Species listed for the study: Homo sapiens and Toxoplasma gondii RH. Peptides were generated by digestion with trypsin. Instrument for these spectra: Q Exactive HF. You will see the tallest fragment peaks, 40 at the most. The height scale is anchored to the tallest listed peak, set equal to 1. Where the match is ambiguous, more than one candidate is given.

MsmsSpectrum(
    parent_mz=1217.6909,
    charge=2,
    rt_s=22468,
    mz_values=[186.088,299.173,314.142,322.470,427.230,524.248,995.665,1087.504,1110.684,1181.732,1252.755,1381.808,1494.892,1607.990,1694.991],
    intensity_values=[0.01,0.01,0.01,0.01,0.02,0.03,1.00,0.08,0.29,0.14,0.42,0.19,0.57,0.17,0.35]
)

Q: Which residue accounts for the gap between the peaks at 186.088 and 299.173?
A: The interval measures 113.085 and matches leucine or isoleucine (L/I), residue mass 113.084.

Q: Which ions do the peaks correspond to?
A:
995.665 → y9
1110.684 → y10
1181.732 → y11
1252.755 → y12
1381.808 → y13
1494.892 → y14
1607.990 → y15
1694.991 → y16
186.088 → b2
299.173 → b3
427.230 → b4
524.248 → b5-17

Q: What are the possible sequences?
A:
- GQLQNAQSILEAADPVTALLLLR (99%)

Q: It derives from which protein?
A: Ankyrin repeat-containing protein (BN1205_078640, B6KAP5, Toxoplasma gondii), residues 585 to 607.

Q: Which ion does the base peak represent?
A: The identity of the m/z 995.665 peak is y9: the last 9 residues (PVTALLLLR), charge 1+.